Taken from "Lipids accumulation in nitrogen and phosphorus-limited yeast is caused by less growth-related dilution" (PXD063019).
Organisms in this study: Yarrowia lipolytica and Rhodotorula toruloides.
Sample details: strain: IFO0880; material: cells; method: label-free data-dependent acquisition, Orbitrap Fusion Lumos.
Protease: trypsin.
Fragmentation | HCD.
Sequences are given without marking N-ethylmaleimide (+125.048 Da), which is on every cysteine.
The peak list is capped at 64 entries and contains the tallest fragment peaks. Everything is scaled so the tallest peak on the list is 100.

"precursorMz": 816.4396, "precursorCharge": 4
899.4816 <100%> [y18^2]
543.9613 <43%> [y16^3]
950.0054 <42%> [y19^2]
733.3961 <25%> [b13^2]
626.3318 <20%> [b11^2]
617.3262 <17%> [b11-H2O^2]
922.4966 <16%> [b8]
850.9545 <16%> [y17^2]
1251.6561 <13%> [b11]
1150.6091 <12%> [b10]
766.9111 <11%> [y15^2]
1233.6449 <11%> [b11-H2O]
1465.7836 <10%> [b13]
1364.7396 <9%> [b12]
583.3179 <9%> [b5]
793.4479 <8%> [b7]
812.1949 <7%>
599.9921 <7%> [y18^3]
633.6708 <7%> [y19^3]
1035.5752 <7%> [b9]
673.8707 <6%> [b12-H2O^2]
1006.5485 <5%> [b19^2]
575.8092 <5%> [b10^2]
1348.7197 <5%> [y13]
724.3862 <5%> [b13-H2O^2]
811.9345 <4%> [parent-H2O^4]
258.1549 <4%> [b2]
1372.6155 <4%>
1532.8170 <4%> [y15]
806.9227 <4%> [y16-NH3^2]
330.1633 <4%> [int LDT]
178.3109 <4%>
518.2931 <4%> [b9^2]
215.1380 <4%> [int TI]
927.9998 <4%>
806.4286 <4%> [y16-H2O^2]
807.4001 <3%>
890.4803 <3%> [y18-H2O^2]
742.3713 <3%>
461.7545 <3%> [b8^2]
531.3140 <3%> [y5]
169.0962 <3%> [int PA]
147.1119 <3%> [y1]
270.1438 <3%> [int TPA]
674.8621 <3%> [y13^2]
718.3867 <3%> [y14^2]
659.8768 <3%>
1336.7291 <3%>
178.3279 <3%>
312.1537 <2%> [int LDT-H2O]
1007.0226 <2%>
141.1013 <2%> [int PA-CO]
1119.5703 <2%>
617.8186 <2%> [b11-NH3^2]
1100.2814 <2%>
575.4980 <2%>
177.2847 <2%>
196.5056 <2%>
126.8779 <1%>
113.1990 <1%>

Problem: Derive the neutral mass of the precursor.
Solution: Applying (m/z − 1.00728) × 4 yields 3261.729 Da.

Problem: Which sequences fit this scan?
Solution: TRPVEPIELDTITPAPPSPAHSRPATPSSLK (99%)